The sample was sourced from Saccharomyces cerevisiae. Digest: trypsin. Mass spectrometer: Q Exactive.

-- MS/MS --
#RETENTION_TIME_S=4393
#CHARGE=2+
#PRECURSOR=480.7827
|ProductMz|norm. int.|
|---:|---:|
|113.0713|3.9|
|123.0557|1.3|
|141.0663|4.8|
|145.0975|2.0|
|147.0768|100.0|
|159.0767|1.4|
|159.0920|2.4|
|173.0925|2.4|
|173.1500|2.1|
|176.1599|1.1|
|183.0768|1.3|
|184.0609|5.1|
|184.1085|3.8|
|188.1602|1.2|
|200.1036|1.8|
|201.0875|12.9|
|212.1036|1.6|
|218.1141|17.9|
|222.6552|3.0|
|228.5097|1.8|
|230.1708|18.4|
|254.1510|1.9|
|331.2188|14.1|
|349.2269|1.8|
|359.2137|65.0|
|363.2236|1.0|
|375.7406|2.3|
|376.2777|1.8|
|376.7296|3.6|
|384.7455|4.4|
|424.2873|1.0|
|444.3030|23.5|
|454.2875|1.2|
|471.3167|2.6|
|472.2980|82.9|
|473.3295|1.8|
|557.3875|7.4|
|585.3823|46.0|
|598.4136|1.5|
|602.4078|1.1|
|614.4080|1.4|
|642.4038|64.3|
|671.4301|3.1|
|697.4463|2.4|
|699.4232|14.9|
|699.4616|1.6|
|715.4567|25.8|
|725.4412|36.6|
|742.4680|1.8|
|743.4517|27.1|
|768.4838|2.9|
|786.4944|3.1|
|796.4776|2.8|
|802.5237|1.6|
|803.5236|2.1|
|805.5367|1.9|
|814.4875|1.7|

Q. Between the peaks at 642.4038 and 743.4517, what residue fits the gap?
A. A difference of 101.0479 is observed; it matches threonine (T), residue mass 101.0477.

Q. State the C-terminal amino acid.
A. Q, glutamine.

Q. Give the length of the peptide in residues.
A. It has 7 residues.

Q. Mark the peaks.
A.
147.0768: y1 +Q
218.1141: y2 +A
359.2137: b1 +[TMT6plex]-E
472.2980: b2 +I
585.3823: b3 +L
642.4038: b4 +G
743.4517: b5 +T
814.4875: b6 +A
200.1036: y2-H2O
201.0875: y2-NH3
454.2875: b2-H2O
725.4412: b5-H2O
796.4776: b6-H2O
331.2188: a1
444.3030: a2
557.3875: a3
614.4080: a4
715.4567: a5
786.4944: a6
141.0663: internal GT-H2O
145.0975: internal TA-CO
159.0767: internal GT
173.0925: internal TA
230.1708: whole tag

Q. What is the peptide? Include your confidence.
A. [TMT6plex]-EILGTAQ (prob. 98%)

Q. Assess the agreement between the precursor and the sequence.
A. The theoretical value, m/z 480.7818, yields a relative error of +1.9 ppm.

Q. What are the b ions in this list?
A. b1, b2, b3, b4, b5 and b6.

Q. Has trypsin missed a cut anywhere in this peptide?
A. No missed sites.

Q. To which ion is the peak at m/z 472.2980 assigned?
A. The ion at m/z 472.2980 is b2, corresponding to the first 2 residues (EI), charge 1+.